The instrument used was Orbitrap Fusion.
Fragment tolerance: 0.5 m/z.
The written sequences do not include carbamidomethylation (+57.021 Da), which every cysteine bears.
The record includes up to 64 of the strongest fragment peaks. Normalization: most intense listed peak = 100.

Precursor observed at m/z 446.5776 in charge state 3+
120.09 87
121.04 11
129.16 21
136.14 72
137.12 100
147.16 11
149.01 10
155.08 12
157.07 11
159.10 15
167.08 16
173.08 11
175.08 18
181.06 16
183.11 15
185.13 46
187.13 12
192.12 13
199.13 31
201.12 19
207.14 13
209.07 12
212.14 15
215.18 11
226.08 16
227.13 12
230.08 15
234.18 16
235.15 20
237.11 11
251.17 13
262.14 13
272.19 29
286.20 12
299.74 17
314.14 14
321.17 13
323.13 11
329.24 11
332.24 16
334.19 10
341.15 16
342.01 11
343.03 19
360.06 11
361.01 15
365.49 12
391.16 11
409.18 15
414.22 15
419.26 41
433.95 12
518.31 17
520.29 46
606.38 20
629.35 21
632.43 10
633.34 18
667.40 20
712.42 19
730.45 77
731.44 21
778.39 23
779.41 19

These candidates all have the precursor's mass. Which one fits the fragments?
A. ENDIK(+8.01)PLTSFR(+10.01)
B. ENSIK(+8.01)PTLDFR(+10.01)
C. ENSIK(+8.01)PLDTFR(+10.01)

Option A.

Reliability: confident, 99%
Peak annotations: {"185.13": "y1", "332.24": "y2", "419.26": "y3", "520.29": "y4", "633.34": "y5", "730.45": "y6", "433.95": "y7(2+)", "226.08": "b2-18", "341.15": "b3-18", "120.09": "imm F", "731.44": "y6 iso1"}